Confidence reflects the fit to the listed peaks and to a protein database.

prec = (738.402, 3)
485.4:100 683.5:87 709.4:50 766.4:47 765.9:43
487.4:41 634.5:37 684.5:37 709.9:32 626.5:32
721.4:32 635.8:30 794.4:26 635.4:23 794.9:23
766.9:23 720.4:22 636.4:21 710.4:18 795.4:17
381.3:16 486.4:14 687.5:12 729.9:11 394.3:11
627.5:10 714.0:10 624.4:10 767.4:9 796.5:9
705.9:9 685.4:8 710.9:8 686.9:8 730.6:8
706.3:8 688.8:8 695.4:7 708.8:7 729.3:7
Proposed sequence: [iTRAQ8plex]-GDFPGTYVEFLGPVALAR, probability 90%
Modified residues: an iTRAQ 8-plex tag on the N-terminus
Chemical formula: C97[13C]7H157N24[15N]O28
Monoisotopic mass: 2212.1835 Da
Protein: Phosphatidylinositol 3-kinase regulatory subunit beta (Pik3r2, O08908)
Protein positions: 68-85
Observed mass: 2212.184 Da
Assigned peaks: 683.5 (y7); 709.4 (b10^2); 765.9 (b11^2); 684.5 (y7 13C); 626.5 (y6); 721.4 (b4); 635.8 (b9^2); 794.4 (b12^2); 627.5 (y6 13C); 624.4 (b3)

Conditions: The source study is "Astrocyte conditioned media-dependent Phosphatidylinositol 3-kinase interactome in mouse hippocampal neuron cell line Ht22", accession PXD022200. Material from Mus musculus was analysed. The peptides come from proteins digested with trypsin. Mass spectrometer: Orbitrap Fusion. Fragmentation method: CID. Low-resolution MS/MS; allow 0.5 m/z on fragment masses.